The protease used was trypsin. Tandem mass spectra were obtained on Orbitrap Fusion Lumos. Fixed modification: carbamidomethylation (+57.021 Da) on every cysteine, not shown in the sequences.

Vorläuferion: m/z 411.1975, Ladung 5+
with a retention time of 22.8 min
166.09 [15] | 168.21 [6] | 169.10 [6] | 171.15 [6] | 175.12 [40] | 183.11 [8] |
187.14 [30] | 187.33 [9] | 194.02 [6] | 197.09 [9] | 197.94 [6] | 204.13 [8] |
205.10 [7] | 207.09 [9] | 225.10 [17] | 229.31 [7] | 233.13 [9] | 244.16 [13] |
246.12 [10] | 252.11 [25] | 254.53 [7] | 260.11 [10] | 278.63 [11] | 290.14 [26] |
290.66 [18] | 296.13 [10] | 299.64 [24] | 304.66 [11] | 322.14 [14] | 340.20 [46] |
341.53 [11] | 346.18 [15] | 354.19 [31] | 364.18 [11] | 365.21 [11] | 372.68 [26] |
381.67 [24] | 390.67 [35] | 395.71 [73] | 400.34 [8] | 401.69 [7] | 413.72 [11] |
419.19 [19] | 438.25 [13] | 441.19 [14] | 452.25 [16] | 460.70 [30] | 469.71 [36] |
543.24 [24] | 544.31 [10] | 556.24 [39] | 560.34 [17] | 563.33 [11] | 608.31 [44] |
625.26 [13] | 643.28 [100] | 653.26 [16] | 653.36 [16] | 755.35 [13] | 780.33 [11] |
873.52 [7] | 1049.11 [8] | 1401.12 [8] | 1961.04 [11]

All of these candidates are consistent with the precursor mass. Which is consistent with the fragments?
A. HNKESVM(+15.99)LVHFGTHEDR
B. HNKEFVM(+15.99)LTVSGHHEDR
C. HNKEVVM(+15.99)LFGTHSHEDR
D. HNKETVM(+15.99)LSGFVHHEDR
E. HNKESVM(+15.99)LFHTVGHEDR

(C)
The number of matched b and y ions is 6 for A, 7 for B, 16 for C, 6 for D and 7 for E.

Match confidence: confident
Fragment assignments:
mz,ion
175.12,y1
205.10,int(FG)
207.09,int(HS-H2O)
225.10,int(HS)
246.12,b4-H2O(2+)
252.11,b2
278.63,y4(2+)
290.14,y2
296.13,int(GTH)
304.66,b5(2+)
322.14,y5(2+)
346.18,int(VVM(+15.99))
354.19,b6(2+)
381.67,y6-H2O(2+)
390.67,y6(2+)
419.19,y3
441.19,y7(2+)
460.70,y8-H2O(2+)
469.71,y8(2+)
543.24,y9(2+)
556.24,y4
608.31,b5
625.26,y5-H2O
643.28,y5
780.33,y6